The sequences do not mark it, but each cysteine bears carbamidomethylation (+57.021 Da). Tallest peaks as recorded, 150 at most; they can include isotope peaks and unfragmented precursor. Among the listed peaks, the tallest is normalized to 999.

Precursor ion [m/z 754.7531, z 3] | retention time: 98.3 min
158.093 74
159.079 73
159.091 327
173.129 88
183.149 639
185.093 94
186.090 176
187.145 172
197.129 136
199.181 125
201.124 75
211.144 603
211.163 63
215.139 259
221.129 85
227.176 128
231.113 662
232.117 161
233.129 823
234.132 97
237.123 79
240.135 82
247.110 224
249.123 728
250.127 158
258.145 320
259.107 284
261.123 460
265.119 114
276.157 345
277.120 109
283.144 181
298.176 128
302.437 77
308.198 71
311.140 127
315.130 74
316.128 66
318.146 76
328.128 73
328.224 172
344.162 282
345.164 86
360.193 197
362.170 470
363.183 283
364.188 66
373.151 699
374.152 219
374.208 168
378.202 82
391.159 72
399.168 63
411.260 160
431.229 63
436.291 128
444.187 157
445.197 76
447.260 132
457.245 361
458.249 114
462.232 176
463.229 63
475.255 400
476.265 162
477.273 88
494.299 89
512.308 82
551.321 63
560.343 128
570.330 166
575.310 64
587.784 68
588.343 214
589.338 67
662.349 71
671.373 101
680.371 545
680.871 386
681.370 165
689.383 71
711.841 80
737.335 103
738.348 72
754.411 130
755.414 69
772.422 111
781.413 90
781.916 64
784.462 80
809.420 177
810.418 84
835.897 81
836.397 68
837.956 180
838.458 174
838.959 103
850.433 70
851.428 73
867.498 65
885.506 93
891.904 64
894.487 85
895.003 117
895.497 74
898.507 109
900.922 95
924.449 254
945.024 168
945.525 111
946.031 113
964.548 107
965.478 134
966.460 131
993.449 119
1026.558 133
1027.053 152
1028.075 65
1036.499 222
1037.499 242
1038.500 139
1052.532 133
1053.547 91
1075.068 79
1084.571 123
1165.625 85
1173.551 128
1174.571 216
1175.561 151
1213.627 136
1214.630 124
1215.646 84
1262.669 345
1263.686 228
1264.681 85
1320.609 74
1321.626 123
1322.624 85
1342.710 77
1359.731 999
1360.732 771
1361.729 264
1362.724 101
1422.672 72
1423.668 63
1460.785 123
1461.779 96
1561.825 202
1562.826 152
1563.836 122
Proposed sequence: LPYTIITTPPLKDFSLWEK
Assignment confidence: 99%
Runners-up: none
Modifications: none
Molecular formula: C110H168N22O29
Mass error: +1.2 ppm
Share of listed intensity explained: 49%
Cleavages seen: 17 of 18
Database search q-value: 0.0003
Source protein: Apolipoprotein B-100 (APOB, P04114)
Residues whose order the peaks leave open: E18-K19
Annotated peaks: immonium W = 159.09, a2 = 183.15, b2 = 211.14, y2-H2O = 258.15, y2 = 276.16, internal-PPL = 308.20, internal-TII = 328.22, internal-PYT-H2O = 344.16, internal-PYT-H2O M+1 = 345.16, internal-YTI-H2O = 360.19, internal-PYT = 362.17, b3 = 374.21, internal-YTI = 378.20, internal-PPLK = 436.29, a4 = 447.26, b4-H2O = 457.25, b4-H2O M+1 = 458.25, y3 = 462.23, b4 = 475.26, internal-PPLKD = 551.32, a5 = 560.34, b5-H2O = 570.33, y4 = 575.31, b5 = 588.34, y5 = 662.35, y11-H2O^2 = 671.37, y11^2 = 680.37, y11^2 M+1 = 680.87, y11^2 M+2 = 681.37, internal-PYTIIT = 689.38, y13-H2O^2 = 772.42, y13^2 = 781.41, y13^2 M+1 = 781.92, b7-H2O = 784.46, y6 = 809.42, y6 M+1 = 810.42, y14^2 = 837.96, y14^2 M+1 = 838.46, y14^2 M+2 = 838.96, b8-H2O = 885.51, y15^2 = 894.49, y7 = 924.45, y16^2 = 945.02, y16^2 M+1 = 945.53, y16^2 M+2 = 946.03, y17^2 = 1026.56, y17^2 M+1 = 1027.05, y8 = 1052.53, y18^2 = 1075.07, y9 = 1165.63, y10 = 1262.67, y11-NH3 = 1342.71, y11 = 1359.73, y11 M+1 = 1360.73, y11 M+2 = 1361.73, y11 M+3 = 1362.72, y12 = 1460.79, y12 M+1 = 1461.78, y13 = 1561.83, y13 M+1 = 1562.83, y13 M+2 = 1563.84
Likely also present: EFNAETFTFHADICTLSEK (3+, m/z 754.01): b2 = 277.12, b3 = 391.16, y7 = 850.43, y9 = 1036.50, y10 = 1173.55

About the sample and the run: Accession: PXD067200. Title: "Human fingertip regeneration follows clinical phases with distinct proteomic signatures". The sample was taken from Homo sapiens. The sample: material: wound fluid; clinical group: fingertip amputation wound; treatment: silicone finger cap. The proteins underwent trypsin digestion. Acquired on Q Exactive HF.